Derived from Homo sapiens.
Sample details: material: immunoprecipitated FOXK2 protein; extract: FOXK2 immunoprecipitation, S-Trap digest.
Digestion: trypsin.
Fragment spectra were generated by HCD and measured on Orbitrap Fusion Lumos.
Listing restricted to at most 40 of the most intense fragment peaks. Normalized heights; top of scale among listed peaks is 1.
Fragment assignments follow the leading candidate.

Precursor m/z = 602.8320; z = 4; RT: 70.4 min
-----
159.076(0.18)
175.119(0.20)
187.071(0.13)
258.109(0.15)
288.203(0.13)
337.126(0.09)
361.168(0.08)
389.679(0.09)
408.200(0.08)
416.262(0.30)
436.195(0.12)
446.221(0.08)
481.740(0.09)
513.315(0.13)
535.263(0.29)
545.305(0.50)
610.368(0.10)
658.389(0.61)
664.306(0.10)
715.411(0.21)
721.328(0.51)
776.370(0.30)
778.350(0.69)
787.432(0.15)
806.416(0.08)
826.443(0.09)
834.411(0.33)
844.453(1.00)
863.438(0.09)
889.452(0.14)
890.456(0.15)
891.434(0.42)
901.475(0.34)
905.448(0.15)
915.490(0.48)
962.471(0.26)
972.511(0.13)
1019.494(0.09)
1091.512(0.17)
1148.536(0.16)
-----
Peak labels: y1 +R at 175.12; y4 +AAV at 416.26; y5 +P at 513.32; y6 +P at 610.37; y8 +DT at 826.44
Possible sequences:
1) [Carbamidomethyl]-IKTEDGEGIVIALSVDTPPAAVR: unlikely, 15%
2) IKTED[Carbamidomethyl]GEGIVIALSVDTPPAAVR: unlikely, 5%
3) IKTEDGE[Carbamidomethyl]GIVIALSVDTPPAAVR: unlikely, 5%
4) IKTE[Carbamidomethyl]DGEGIVIALSVDTPPAAVR: unlikely, 5%
5) something unlisted: likely, 70%
The site of the modification is ambiguous.
Neutral mass: 2407.299 Da